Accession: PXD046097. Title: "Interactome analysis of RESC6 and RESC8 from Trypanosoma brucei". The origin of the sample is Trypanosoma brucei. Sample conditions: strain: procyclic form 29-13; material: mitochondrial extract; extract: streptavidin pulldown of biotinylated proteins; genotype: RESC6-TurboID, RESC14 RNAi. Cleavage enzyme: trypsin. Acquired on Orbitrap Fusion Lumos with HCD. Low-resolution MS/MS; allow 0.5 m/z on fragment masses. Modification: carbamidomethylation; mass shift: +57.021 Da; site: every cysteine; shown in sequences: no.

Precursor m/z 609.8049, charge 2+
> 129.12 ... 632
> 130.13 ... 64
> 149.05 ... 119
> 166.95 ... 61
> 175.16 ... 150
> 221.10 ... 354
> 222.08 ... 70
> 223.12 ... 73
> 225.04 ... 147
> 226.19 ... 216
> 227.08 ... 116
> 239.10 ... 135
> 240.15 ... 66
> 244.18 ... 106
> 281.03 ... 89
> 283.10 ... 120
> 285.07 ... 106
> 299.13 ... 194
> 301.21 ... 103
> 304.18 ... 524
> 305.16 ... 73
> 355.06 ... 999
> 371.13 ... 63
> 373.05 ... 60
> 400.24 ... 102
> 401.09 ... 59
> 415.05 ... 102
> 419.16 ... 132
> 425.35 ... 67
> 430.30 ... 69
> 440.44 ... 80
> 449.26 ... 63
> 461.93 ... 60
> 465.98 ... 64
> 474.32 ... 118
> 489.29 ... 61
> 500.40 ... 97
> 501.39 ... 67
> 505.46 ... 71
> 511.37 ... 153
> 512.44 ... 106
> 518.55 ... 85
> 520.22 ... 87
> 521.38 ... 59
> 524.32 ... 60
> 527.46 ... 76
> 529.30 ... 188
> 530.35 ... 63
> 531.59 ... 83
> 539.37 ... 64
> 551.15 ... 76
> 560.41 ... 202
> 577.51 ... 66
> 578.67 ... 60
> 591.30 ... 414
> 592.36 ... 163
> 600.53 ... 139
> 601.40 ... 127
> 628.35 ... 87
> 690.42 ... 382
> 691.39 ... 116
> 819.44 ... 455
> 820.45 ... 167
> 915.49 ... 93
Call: VGDKEVATDER - 99%
Elemental formula: C49H83N15O21
Calculated monoisotopic mass: 1217.5888 Da
Error: +5.3 ppm
Intensity explained: 46%
Cleavages seen: 9 of 10
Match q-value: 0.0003
Source protein: RNA-editing complex protein nuclease, putative KREPB1 (KREPB1, Q4GZ50)
Position in protein: 572-582
Ions assigned:
m/z 129.12: a2
m/z 304.18: y2
m/z 819.44: y7
m/z 591.30: y5
m/z 690.42: y6
m/z 560.41: y10²⁺
m/z 529.30: b5
m/z 820.45: y7 13C
m/z 592.36: y5 13C
m/z 511.37: b5-H2O
m/z 175.16: y1
m/z 419.16: y3
m/z 474.32: y8²⁺
m/z 691.39: y6 13C
m/z 244.18: a3
m/z 400.24: b4
m/z 915.49: b9
m/z 520.22: y4
m/z 628.35: b6
m/z 530.35: b5 13C